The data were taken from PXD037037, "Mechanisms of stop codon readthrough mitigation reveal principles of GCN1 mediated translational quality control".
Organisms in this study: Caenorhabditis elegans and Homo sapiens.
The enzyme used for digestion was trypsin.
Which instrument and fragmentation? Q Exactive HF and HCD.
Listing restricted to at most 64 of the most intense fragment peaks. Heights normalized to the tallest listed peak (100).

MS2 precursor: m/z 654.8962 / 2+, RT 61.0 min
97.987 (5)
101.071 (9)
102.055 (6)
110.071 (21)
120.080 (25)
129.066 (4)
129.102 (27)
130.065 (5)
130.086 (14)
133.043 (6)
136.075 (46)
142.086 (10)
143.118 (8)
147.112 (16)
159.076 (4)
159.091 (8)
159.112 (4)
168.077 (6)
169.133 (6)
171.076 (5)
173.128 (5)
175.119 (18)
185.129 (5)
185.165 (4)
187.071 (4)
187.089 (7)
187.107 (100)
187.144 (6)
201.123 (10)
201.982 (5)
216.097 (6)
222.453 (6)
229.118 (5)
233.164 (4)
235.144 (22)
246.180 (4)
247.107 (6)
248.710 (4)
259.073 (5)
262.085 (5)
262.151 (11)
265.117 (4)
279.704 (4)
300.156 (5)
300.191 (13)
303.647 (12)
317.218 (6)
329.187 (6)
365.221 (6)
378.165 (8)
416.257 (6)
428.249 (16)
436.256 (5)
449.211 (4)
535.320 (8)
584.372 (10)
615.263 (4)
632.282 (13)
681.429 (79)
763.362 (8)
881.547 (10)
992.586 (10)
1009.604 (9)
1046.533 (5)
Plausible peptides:
- LK[Carboxymethyl]QSLPPGLAVK, 0.75
Marked peaks: 147.112 [y1+]; 246.180 [y2+]; 317.218 [y3+]; 584.372 [y6+]; 681.429 [y7+]; 881.547 [y9+]; 1009.604 [y10+]; 300.191 [b2+]; 428.249 [b3+]; 992.586 [b9+]; 129.102 [y1-H2O+]; 130.086 [y1-NH3+]; 436.256 [PPGLA internal]; 535.320 [PPGLAV internal]; 101.071 [imm Q]